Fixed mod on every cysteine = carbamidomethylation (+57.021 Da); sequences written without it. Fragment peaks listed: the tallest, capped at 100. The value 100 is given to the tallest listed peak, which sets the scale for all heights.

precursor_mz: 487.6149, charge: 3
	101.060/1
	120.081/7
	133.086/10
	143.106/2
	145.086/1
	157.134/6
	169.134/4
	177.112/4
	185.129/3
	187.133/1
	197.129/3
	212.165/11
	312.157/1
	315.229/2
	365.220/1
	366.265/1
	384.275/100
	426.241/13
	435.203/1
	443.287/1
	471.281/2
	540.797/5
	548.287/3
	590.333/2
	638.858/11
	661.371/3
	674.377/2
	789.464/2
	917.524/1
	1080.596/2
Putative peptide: LAPVYQKLLERM (confidence 99%)
Modified residues: none; Formula: C67H113N17O17S; Calculated mass: 1459.8221 Da; Precursor error: +0.5 ppm; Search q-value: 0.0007; Protein: Transforming growth factor-beta-induced protein ig-h3 (TGFBI, Q15582); Location: 670-681; Protein's organism: Homo sapiens; Residues whose order the peaks leave open: E10-M12
Identified fragments: 157.134 [a2] | 185.129 [b2] | 426.241 [y10³⁺] | 435.203 [y3] | 540.797 [y8²⁺] | 548.287 [y4] | 590.333 [y9²⁺] | 638.858 [y10²⁺] | 661.371 [y5] | 674.377 [y11²⁺] | 789.464 [y6] | 917.524 [y7] | 1080.596 [y8]

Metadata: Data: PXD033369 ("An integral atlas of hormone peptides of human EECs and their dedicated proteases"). Source organism: Homo sapiens. Human ileum-derived organoids with doxycycline-inducible NEUROG3 were differentiated into enteroendocrine cells to study prohormone processing. CRISPR-Cas9 knockouts of hormone-processing proteases (PCSK1, PCSK2, PCSK1/PCSK2, CPE, CPB1 and others) were compared with parental and wild-type sibling clones by peptidomics of intracellular lysates and stimulated secretomes, in technical triplicates. Lysates: urea lysis, methanol/chloroform peptide extraction; supernatants acidified. Reduction/alkylation, Oasis HLB SPE. Nano-LC C18 (Poroshell 50 cm), 95 min gradient, Orbitrap Exploris 480 DDA, stepped HCD. Conditions of this sample: genotype: wild type. The samples were not digested with a protease. The experiment used Orbitrap Exploris 480 as its mass spectrometer.